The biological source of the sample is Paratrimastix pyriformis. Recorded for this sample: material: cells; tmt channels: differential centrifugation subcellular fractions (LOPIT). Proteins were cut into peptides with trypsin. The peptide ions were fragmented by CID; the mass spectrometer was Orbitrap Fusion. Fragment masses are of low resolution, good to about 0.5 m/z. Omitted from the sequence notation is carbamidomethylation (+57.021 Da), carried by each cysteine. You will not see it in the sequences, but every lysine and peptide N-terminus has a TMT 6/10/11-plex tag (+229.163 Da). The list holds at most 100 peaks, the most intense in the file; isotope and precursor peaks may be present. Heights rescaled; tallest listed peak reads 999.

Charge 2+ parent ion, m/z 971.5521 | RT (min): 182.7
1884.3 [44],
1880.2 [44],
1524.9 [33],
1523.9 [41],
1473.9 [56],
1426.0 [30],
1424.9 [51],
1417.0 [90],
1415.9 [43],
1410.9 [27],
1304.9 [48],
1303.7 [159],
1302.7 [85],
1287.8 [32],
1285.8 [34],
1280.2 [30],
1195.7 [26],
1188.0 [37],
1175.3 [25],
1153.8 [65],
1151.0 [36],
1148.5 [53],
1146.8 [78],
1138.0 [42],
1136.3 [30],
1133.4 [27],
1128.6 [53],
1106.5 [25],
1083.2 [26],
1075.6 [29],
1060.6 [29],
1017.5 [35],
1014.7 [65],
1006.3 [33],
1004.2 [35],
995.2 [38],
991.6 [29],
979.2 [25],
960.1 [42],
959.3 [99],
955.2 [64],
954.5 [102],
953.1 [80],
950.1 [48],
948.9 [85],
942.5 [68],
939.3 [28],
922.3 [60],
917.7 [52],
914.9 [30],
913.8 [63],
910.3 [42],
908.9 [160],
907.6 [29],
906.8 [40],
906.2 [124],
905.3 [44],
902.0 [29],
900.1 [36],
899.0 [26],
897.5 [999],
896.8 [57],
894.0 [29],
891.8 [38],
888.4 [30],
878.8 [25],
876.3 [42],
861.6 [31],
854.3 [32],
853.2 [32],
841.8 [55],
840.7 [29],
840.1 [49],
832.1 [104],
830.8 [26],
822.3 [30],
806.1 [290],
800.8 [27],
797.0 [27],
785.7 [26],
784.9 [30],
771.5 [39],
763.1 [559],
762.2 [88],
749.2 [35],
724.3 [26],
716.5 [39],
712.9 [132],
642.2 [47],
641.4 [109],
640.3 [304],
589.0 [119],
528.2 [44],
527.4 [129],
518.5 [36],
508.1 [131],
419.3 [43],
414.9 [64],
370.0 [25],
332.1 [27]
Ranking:
1. AILLPQETVDDVSSLL, 0.80
2. something unlisted, 0.20
Marked peaks: [(419.3, "y4"), (518.5, "y5"), (527.4, "b3"), (528.2, "b3 13C"), (640.3, "b4"), (641.4, "b4 13C"), (1302.7, "y12"), (1415.9, "y13"), (1424.9, "b11"), (1426.0, "b11 13C"), (1523.9, "b12"), (1524.9, "b12 13C")]